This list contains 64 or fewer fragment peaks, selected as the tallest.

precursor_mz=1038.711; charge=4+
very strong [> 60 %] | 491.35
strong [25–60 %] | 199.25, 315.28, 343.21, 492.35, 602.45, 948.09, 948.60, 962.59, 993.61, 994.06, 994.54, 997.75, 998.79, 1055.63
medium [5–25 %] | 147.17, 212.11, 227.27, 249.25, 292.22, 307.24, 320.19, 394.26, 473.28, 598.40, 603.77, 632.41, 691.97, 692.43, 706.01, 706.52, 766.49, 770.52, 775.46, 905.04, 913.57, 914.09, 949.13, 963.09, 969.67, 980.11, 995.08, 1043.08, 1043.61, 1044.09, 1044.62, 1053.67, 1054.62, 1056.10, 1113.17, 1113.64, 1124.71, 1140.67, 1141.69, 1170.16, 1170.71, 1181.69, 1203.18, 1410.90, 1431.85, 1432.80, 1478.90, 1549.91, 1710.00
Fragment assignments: nothing assigned
Peptide: none found

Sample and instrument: Digestion enzyme: trypsin. Which fragmentation method? HCD. Fragment tolerance: 0.5 m/z.